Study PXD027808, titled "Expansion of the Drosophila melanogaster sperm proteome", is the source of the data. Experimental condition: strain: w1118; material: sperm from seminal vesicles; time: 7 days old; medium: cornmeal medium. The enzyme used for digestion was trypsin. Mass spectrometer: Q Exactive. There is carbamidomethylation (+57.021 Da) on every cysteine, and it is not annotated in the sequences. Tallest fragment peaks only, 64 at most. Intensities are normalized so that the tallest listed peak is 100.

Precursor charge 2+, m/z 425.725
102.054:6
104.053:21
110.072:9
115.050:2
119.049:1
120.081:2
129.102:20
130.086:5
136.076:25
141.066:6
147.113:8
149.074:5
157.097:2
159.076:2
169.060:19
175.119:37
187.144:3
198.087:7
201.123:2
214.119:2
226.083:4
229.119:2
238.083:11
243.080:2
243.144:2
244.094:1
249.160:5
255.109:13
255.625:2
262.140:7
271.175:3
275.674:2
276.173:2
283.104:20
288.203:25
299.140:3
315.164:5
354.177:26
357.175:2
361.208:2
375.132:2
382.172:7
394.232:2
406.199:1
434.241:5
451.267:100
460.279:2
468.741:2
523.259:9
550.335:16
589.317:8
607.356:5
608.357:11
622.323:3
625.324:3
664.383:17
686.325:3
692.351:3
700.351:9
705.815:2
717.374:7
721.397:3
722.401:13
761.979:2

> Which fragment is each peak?
mz,ion
102.05,a1
115.05,GG internal
129.10,GV-CO internal
136.08,immonium Y
157.10,GV internal
159.08,a2
169.06,b2-H2O
175.12,y1
214.12,GGV internal
226.08,b3-H2O
244.09,b3
271.18,y2-NH3
275.67,y4++
283.10,b4-H2O
288.20,y2
361.21,y7++
382.17,b5-H2O
434.24,y3-NH3
451.27,y3
550.34,y4
607.36,y5
664.38,y6
721.40,y7

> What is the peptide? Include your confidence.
{"EGGGVYIR": "99%"}